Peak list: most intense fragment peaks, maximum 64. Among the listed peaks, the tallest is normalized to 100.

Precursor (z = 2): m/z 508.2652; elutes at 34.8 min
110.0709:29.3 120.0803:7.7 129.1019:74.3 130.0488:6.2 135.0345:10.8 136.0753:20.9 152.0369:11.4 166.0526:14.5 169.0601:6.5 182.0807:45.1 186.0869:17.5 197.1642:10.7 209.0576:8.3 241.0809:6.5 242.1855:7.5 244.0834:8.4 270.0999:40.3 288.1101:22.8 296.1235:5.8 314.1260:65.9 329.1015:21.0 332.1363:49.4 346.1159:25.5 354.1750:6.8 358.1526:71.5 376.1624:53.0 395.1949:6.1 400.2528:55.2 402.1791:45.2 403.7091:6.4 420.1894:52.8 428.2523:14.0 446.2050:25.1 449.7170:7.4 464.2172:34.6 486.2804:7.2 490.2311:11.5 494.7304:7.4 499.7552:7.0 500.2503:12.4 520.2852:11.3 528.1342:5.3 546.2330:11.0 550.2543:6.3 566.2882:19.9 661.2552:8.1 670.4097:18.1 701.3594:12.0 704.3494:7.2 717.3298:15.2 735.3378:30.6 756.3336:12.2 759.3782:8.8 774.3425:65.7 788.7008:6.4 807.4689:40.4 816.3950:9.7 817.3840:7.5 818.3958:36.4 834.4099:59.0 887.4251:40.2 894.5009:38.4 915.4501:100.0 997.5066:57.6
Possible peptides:
* KILDTVHSC - 0.99
Molecular formula: C43H74N12O14S
Calculated monoisotopic mass: 1014.5168 Da
Precursor error: -1.0 ppm
Intensity explained: 20%
Source protein: Ankyrin repeat domain-containing protein 30A (ANKRD30A, Q9BXX3)
Taxon: Homo sapiens
Precursor neutral mass: 1014.516 Da
Order not fixed by the main ion series: T5-V6
Peak labels: 110.0709 immonium H | 209.0576 y2 | 242.1855 b2 | 346.1159 y3 | 499.7552 p-NH3(2+) | 546.2330 y5 | 661.2552 y6 | 670.4097 b6 | 756.3336 y7-H2O | 774.3425 y7 | 807.4689 b7 | 887.4251 y8 | 894.5009 b8

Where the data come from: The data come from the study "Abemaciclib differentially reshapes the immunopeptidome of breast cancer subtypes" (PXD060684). Material from Homo sapiens was analysed. Sample conditions: strain: CAMA-1; material: cell line; health: breast adenocarcinoma (HR+); treatment: abemaciclib. The spectra come from peptides that were not subjected to protease digestion. Acquisition instrument: LTQ FT.